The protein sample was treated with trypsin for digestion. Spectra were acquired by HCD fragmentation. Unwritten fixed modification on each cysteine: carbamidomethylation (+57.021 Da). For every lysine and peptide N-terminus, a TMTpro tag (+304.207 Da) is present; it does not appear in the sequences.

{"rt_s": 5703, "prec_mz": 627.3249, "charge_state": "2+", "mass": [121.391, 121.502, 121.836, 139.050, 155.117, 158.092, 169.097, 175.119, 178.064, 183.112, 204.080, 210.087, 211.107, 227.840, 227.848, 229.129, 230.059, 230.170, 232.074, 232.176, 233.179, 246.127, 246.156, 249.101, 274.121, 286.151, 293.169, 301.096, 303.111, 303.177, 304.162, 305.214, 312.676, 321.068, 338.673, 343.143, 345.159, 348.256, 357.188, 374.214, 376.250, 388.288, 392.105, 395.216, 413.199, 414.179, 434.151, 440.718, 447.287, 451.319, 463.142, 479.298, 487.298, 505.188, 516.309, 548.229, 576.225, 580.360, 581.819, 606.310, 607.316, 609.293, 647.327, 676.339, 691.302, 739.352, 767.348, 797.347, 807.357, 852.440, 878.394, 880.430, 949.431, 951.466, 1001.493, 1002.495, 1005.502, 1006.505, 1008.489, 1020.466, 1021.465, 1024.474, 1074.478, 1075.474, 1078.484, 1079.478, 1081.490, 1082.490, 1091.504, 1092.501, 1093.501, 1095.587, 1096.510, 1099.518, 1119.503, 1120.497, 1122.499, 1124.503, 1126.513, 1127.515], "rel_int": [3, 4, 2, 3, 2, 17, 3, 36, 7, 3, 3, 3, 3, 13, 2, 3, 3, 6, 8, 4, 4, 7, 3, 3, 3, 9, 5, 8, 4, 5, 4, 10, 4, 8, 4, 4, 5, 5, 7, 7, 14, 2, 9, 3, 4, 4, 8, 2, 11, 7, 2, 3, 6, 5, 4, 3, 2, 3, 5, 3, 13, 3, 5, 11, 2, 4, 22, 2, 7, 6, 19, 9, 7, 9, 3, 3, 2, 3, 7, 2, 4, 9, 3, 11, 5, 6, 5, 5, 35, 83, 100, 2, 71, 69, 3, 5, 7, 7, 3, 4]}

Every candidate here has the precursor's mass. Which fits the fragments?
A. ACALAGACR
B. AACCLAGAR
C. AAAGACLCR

B = AACCLAGAR.

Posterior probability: 0.99
Annotated peaks: 175.119: y1, 246.156: y2, 303.177: y3, 374.214: y4, 487.298: y5, 647.327: y6, 807.357: y7, 878.394: y8, 376.250: b1, 447.287: b2, 607.316: b3, 767.348: b4, 880.430: b5, 951.466: b6, 1008.489: b7, 158.092: y1-NH3, 229.129: y2-NH3, 286.151: y3-NH3, 357.188: y4-NH3, 348.256: a1, 739.352: a4, 852.440: a5, 345.159: internal CLA, 392.105: internal ACC, 434.151: internal CCL, 505.188: internal ACCL, 305.214: cleaved tag